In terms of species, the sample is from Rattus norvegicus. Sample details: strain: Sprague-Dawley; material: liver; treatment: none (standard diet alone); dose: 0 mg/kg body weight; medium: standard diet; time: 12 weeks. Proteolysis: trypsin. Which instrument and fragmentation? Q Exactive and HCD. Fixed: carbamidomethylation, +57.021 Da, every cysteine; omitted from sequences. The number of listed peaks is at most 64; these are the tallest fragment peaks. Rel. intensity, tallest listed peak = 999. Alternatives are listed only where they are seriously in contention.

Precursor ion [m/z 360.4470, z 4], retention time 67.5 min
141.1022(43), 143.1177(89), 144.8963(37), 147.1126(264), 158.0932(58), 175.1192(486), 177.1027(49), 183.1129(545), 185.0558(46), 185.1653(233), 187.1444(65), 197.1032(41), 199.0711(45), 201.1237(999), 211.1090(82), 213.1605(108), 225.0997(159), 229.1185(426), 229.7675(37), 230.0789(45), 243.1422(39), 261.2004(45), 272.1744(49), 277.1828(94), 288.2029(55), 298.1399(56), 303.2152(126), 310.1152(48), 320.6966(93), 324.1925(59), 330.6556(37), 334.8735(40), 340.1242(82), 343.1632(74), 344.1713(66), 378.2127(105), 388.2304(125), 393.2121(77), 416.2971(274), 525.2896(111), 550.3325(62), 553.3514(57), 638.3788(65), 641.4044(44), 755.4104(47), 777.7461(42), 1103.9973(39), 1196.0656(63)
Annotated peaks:
y1	175.1192
y2	303.2152
y3	416.2971
y4	553.3514
y4^2	277.1828
y5^2	320.6966
y6	755.4104
y6^2	378.2127
b2	229.1185
y1-17	158.0932
b2-18	211.1090
b3-18	324.1925
a2	201.1237
int VL-28	185.1653
int SH-28	197.1032
int VL	213.1605
int SH	225.0997
int DN	230.0789
int DSH	340.1242
int LDN	343.1632
Possible sequences: {"EVLDNLDSHLKR": "firm, 99%"}
Modified residues: none | Chemical formula: C61H103N19O21 | Precursor error: +0.9 ppm | Bonds covered: 7 of 11 | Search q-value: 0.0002 | Protein match: L-gulonolactone oxidase (Gulo, P10867) | Order taken from the database: E1-V2, L3-L6